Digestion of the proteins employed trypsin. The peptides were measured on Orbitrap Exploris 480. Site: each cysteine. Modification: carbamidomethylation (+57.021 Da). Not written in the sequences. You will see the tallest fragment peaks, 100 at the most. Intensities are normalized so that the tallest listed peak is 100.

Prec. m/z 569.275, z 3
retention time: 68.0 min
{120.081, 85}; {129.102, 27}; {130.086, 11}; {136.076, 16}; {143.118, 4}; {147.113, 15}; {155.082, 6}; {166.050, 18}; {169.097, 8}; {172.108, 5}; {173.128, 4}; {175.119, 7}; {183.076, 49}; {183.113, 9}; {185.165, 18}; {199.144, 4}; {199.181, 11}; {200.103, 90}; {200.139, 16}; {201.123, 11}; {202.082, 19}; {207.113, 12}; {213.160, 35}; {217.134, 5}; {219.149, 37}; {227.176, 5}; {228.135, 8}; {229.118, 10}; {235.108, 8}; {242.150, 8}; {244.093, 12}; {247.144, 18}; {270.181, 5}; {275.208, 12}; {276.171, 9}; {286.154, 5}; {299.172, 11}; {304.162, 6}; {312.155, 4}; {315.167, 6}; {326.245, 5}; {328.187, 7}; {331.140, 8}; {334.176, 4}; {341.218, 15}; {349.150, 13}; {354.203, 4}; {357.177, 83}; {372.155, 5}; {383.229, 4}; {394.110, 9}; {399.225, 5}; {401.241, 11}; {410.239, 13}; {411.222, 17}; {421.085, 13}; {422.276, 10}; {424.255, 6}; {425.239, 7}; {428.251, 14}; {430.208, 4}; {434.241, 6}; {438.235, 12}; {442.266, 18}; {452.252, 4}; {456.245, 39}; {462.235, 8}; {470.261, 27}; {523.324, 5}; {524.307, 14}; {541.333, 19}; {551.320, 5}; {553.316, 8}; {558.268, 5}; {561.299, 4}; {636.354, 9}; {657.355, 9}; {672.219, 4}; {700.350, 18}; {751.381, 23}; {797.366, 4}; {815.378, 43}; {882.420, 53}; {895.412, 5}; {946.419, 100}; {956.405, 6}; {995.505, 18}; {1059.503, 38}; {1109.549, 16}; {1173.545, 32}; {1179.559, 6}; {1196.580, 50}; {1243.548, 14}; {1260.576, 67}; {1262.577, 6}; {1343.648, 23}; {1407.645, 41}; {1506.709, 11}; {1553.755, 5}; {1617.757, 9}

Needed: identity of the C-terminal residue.
Lysine [K].

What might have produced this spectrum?
AQVFSNIMDM[Oxidation]MFKK, probability 0.90 / AQVFSNIMDMM[Oxidation]FKK, probability 0.05

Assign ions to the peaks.
120.081 = imm. F; 129.102 = y1-H2O; 130.086 = y1-NH3; 147.113 = y1; 172.108 = a2; 183.076 = b2-NH3; 200.103 = b2; 275.208 = y2; 299.172 = b3; 315.167 = int. SNI; 331.140 = int. FSN-H2O; 334.176 = int. VFS; 349.150 = int. FSN; 394.110 = int. MDM[Oxidation]; 422.276 = y3; 462.235 = int. QVFS; 553.316 = y4; 636.354 = y5-CH4SO; 700.350 = y5; 751.381 = y6-CH4SO; 797.366 = y6-H2O; 815.378 = y6; 882.420 = y7-CH4SO; 946.419 = y7; 995.505 = y8-CH4SO; 1059.503 = y8; 1109.549 = y9-CH4SO; 1173.545 = y9; 1196.580 = y10-CH4SO; 1243.548 = y10-NH3; 1260.576 = y10; 1343.648 = y11-CH4SO; 1407.645 = y11; 1506.709 = y12; 1617.757 = y13-NH3

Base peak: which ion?
The ion y7 gives the peak at m/z 946.419; it corresponds to the last 7 residues (MDMMFKK), charge 1+.

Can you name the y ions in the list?
y1, y2, y3, y4, y5, y6, y7, y8, y9, y10, y11 and y12.

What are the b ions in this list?
b2 and b3.